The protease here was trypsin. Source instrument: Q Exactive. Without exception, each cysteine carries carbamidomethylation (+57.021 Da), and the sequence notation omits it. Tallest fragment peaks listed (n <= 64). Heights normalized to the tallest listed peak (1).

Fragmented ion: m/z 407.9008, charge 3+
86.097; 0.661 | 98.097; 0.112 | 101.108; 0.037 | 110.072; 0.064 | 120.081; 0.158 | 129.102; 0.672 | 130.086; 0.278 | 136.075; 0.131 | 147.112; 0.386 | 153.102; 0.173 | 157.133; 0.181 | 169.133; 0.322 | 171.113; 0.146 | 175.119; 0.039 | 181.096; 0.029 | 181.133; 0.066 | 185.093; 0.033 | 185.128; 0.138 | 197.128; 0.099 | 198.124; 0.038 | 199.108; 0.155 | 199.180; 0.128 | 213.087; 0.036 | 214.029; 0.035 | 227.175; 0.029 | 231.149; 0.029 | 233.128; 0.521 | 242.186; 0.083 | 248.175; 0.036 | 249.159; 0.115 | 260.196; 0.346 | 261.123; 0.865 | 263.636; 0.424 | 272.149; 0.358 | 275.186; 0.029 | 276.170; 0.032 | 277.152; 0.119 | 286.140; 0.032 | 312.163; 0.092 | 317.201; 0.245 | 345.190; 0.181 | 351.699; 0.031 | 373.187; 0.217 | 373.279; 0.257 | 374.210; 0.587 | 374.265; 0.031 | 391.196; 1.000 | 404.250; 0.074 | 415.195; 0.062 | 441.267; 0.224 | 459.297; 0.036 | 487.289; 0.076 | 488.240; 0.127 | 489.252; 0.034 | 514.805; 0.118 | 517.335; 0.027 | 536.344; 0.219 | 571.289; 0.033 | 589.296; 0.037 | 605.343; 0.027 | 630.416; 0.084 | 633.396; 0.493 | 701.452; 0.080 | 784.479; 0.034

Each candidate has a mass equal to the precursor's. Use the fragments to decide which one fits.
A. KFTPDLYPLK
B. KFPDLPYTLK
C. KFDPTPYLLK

C = KFDPTPYLLK.

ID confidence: 0.99
Fragment ions:
  147.112 y1
  260.196 y2
  373.279 y3
  536.344 y4
  633.396 y5
  317.201 y5^2
  276.170 b2
  391.196 b3
  589.296 b5
  129.102 y1-H2O
  130.086 y1-NH3
  242.186 y2-H2O
  373.187 b3-H2O
  571.289 b5-H2O
  101.108 a1
  248.175 a2
  487.289 int(PYLL)
  86.097 immonium L/I
  120.081 immonium F
  136.075 immonium Y